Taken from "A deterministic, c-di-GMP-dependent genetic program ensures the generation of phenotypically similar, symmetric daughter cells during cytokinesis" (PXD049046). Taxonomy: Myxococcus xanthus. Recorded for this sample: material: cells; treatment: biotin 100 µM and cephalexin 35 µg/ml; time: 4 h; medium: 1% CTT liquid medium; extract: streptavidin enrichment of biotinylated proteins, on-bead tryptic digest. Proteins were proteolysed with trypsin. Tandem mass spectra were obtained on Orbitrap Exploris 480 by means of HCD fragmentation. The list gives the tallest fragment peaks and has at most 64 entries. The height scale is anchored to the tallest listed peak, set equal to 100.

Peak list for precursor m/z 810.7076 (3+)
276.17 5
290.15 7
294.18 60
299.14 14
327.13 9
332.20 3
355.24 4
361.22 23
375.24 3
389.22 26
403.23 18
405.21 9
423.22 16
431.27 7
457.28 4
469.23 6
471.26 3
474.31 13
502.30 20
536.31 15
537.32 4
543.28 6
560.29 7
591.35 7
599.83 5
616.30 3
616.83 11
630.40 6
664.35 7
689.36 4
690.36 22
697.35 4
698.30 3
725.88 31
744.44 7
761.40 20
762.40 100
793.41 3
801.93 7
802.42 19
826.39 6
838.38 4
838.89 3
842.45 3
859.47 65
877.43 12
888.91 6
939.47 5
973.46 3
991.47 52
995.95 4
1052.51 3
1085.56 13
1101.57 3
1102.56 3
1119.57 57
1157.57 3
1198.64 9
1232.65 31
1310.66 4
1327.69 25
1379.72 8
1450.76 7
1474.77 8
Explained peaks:
591.35	y5
838.38	y15^2
888.91	y16^2 +T
995.95	y18^2 +DV
1052.51	y19^2 +L
327.13	b2 +YY
299.14	a2
Peptide: YYLDVTGC[Carbamidomethyl]GNSWNATHPYALK, probability 90%
Modifications: carbamidomethylation on C8
Molecular formula: C110H156N28O33S
Calculated mass: 2429.1110 Da
Precursor error: -4.1 ppm
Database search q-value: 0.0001
Measured neutral mass: 2429.101 Da
Probably co-isolated: VAAFLKNDPELEFK (2+, m/z 810.94): y2 294.18, b4 389.22, y3 423.22, b5 502.30, y4 536.31, b6 630.40, b7 744.44, y6 762.40, b8 859.47, y7 877.43, y8 991.47, b10 1085.56, y9 1119.57, b11 1198.64, y10 1232.65, b12 1327.69, y11 1379.72, y12 1450.76, b13 1474.77